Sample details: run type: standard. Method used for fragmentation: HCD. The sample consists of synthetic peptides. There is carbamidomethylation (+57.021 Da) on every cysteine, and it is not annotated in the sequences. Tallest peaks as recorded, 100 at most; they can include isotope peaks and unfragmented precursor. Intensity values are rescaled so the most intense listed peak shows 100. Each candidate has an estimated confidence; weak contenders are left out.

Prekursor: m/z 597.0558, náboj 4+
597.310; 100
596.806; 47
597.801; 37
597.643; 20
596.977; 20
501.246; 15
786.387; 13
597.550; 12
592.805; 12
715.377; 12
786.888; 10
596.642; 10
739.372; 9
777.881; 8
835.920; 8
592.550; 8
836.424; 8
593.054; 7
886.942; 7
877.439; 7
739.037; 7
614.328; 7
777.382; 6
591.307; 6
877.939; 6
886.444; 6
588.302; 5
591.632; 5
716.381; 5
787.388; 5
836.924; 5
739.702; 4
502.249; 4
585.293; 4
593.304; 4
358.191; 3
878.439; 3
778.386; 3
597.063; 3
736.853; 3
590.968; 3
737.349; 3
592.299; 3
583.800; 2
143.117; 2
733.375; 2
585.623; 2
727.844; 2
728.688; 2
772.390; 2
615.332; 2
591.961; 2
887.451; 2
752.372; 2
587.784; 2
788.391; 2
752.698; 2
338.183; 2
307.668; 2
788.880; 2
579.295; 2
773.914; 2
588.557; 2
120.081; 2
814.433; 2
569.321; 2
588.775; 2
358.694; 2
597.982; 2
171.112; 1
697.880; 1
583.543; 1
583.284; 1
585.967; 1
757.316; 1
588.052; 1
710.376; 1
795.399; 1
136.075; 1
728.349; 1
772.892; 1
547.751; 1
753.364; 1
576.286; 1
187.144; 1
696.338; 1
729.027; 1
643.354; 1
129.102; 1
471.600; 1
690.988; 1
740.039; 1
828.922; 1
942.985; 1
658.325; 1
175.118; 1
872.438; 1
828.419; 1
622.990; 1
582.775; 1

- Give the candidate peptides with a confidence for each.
  1. GICKALSTCGSHLSVVTIYYR 0.99

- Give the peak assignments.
  136.075 [immonium Y]; 143.117 [a2]; 171.112 [b2]; 175.118 [y1]; 307.668 [y4++]; 338.183 [y2]; 358.191 [y5++]; 358.694 [y5++ M+1]; 501.246 [y3]; 502.249 [y3 M+1]; 592.550 [p-H2O++++]; 592.805 [p-NH3++++]; 593.054 [p-NH3++++ M+1]; 593.304 [p-NH3++++ M+2]; 614.328 [y4]; 615.332 [y4 M+1]; 643.354 [b6]; 697.880 [y12++]; 715.377 [y5]; 716.381 [y5 M+1]; 727.844 [b14-H2O++]; 728.349 [b14-H2O++ M+1]; 736.853 [b14++]; 737.349 [b14++ M+1]; 739.037 [y19+++]; 739.372 [y19+++ M+1]; 739.702 [y19+++ M+2]; 740.039 [y19+++ M+3]; 777.382 [b15-H2O++]; 777.881 [y13++]; 778.386 [y13++ M+1]; 786.387 [b15++]; 786.888 [b15++ M+1]; 787.388 [b15++ M+2]; 828.419 [y14++]; 828.922 [y14++ M+1]; 835.920 [b16++]; 836.424 [b16++ M+1]; 836.924 [b16++ M+2]; 877.439 [b17-H2O++]; 877.939 [b17-H2O++ M+1]; 878.439 [b17-H2O++ M+2]; 886.444 [b17++]; 886.942 [b17++ M+1]; 887.451 [b17++ M+2]; 942.985 [b18++]

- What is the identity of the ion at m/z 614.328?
  m/z 614.328 represents y4, namely the last 4 residues (IYYR), charge 1+.